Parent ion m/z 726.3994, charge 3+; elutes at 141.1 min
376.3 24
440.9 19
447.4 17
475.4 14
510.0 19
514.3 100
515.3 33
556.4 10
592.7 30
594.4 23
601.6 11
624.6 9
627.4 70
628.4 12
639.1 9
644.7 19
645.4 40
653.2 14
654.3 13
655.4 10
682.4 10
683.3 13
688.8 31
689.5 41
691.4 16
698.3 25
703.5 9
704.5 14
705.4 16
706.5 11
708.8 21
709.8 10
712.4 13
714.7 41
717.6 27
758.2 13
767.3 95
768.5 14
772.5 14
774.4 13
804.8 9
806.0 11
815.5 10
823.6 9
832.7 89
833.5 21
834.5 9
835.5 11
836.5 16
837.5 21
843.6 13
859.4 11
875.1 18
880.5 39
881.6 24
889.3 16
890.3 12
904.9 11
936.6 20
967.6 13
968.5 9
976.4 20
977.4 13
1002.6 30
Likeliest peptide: [TMT6plex]-LTPLLLSSFSDEMPEIR (secure)
Precursor mass error: +5.1 ppm; Matched intensity: 37%; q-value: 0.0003; Protein match: Dynein axonemal assembly factor 5 (Dnaaf5, B9EJR8); Observed mass: 2176.176 Da
Peak annotations:
376.3 24 n/a
440.9 19 n/a
447.4 17 n/a
475.4 14 n/a
510.0 19 n/a
514.3 100 y4
515.3 33 y4 13C
556.4 10 n/a
592.7 30 n/a
594.4 23 n/a
601.6 11 b9++
624.6 9 n/a
627.4 70 n/a
628.4 12 n/a
639.1 9 n/a
644.7 19 n/a
645.4 40 y5
653.2 14 n/a
654.3 13 n/a
655.4 10 n/a
682.4 10 n/a
683.3 13 n/a
688.8 31 n/a
689.5 41 n/a
691.4 16 n/a
698.3 25 n/a
703.5 9 n/a
704.5 14 n/a
705.4 16 n/a
706.5 11 n/a
708.8 21 n/a
709.8 10 n/a
712.4 13 n/a
714.7 41 n/a
717.6 27 n/a
758.2 13 n/a
767.3 95 b12++
768.5 14 n/a
772.5 14 n/a
774.4 13 y6
804.8 9 n/a
806.0 11 n/a
815.5 10 n/a
823.6 9 n/a
832.7 89 b13++
833.5 21 n/a
834.5 9 n/a
835.5 11 n/a
836.5 16 n/a
837.5 21 n/a
843.6 13 n/a
859.4 11 n/a
875.1 18 n/a
880.5 39 b6
881.6 24 b6 13C
889.3 16 y7
890.3 12 n/a
904.9 11 n/a
936.6 20 n/a
967.6 13 b7
968.5 9 b7 13C
976.4 20 y8
977.4 13 y8 13C
1002.6 30 n/a

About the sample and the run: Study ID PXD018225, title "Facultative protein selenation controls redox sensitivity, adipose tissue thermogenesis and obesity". The sample under study is from Mus musculus. Enzyme: trypsin. MS instrument: LTQ Orbitrap Velos | fragmentation: CID. Expect fragment mass errors of up to 0.5 m/z.